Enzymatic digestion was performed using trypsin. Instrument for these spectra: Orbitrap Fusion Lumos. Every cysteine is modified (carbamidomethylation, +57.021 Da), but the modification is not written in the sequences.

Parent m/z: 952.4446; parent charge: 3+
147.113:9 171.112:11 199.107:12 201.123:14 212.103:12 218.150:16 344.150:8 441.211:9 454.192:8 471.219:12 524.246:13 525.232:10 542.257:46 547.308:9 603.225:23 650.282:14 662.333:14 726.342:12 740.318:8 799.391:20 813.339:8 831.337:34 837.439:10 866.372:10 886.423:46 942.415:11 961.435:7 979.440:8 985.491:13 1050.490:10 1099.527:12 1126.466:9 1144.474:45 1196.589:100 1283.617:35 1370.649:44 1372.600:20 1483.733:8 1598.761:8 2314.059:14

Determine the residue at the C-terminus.
That is lysine (K).

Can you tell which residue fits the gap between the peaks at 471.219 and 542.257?
The gap comes to 71.038. The residue that fits is alanine (A), residue mass 71.037.

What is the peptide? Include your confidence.
TPTGNAPSSESDIDISSPNVSHDESIAK (confidence 98%)

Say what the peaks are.
* 147.113 = y1
* 171.112 = a2
* 199.107 = b2
* 201.123 = y2-NH3
* 212.103 = int. PN
* 218.150 = y2
* 441.211 = int. PTGNA
* 454.192 = b5-NH3
* 471.219 = b5
* 524.246 = b6-H2O
* 525.232 = b6-NH3
* 542.257 = b6
* 547.308 = y5
* 603.225 = int. PSSESD
* 662.333 = y6
* 726.342 = b8
* 799.391 = y7
* 886.423 = y8
* 942.415 = b10
* 985.491 = y9
* 1099.527 = y10
* 1126.466 = b12-H2O
* 1144.474 = b12
* 1196.589 = y11
* 1283.617 = y12
* 1370.649 = y13
* 1483.733 = y14
* 1598.761 = y15
* 2314.059 = y22

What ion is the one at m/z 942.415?
The peak at m/z 942.415 is b10: the first 10 residues (TPTGNAPSSE), charge 1+.

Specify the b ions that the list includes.
b2, b5, b6, b8, b10 and b12.